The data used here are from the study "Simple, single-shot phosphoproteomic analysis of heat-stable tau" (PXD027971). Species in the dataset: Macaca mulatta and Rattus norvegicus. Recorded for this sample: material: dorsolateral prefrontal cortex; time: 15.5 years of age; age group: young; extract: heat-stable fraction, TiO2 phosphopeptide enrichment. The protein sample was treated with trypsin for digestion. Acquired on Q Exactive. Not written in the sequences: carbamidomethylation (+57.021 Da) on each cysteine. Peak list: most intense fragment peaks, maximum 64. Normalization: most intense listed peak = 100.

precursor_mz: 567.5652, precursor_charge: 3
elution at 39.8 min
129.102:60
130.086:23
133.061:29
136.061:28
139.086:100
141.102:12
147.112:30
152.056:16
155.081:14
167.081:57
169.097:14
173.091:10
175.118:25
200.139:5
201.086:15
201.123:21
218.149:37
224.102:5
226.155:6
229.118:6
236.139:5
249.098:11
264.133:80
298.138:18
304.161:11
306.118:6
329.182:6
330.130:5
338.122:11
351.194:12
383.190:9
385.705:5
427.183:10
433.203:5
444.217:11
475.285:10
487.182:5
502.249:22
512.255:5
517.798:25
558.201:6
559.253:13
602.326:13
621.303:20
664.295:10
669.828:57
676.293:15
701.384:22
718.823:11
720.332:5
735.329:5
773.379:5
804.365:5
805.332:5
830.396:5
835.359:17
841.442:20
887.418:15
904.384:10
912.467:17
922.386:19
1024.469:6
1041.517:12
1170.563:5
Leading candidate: S[+79.9663]PPAEEAAS[+79.9663]PEKEAK
ID confidence: 99%
Chemical formula: C65H107N17O32P2
Calculated monoisotopic mass: 1699.6743 Da
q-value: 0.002
Precursor neutral mass: 1699.674 Da
Residues the ladder does not order: S1-P2, P3-S9, P10-E11, K12-E13
Assigned peaks: 264.133 = b3-98, 129.102 = y1-18, 669.828 = y13-98^2, 167.081 = b2-98, 218.149 = y2, 147.112 = y1, 130.086 = y1-17, 701.384 = y6, 201.123 = y2-17, 621.303 = y12-98^2, 841.442 = y8-98, 922.386 = y8-17, 298.138 = int. PAE, 201.086 = int. AE, 169.097 = int. PA, 351.194 = y6^2, 1041.517 = y10-98, 141.102 = int. PA-28, 718.823 = y13^2, 475.285 = y4, 427.183 = int. PAEE, 664.295 = b7-98, 173.091 = int. AE-28, 329.182 = y3-18, 330.130 = int. AEE, 385.705 = y7-98^2, 735.329 = b8-98, 200.139 = y2-18, 1170.563 = y11-98